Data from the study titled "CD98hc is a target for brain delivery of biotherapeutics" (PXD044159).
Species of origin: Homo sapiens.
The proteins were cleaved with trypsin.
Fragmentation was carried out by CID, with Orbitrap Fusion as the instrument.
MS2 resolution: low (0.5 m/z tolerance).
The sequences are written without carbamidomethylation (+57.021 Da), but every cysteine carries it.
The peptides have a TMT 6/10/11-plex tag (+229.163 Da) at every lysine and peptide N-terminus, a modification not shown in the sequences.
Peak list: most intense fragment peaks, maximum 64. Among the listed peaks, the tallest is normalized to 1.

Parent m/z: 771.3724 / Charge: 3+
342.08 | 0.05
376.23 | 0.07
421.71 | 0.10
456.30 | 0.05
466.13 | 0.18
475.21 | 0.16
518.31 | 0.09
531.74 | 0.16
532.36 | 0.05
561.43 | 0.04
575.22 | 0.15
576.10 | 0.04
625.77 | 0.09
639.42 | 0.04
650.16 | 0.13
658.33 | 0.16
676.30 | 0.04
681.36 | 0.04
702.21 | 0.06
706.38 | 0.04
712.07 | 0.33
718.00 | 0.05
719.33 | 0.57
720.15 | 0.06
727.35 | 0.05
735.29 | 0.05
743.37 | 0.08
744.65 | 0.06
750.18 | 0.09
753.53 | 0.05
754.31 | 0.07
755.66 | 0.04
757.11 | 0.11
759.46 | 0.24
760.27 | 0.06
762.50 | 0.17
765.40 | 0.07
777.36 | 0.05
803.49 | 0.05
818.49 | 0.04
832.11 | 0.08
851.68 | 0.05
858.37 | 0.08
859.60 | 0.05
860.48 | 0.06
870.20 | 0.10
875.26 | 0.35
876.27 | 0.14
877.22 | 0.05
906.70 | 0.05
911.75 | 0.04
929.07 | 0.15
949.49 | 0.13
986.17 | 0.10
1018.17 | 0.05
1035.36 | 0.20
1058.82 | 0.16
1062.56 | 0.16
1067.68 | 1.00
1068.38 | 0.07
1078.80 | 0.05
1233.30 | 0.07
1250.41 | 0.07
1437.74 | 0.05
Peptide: LYGITTALSQCPQGHNYC
Estimated confidence: firm
Competing matches: none
Monoisotopic mass: 2311.0928 Da
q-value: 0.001
Organism: Homo sapiens
Neutral mass: 2311.095 Da
Residues the ladder does not order: L1-I4, T6-A7, S9-Q10, P12-Q13, G14-H15
Explained peaks: 342.08 (y2); 650.16 (y5); 875.26 (y7); 1035.36 (y8); 518.31 (y8^2); 1250.41 (y10); 625.77 (y10^2); 676.30 (b4); 777.36 (b5); 949.49 (b7); 475.21 (b7^2); 1062.56 (b8); 531.74 (b8^2); 639.42 (b10^2); 1437.74 (b11); 719.33 (b11^2); 832.11 (b13^2); 929.07 (b15^2); 986.17 (b16^2); 1067.68 (b17^2); 658.33 (b4-H2O); 575.22 (b9^2 or y4-H2O); 1058.82 (b17-H2O^2 or b17-NH3^2); 876.27 (y7 isotope)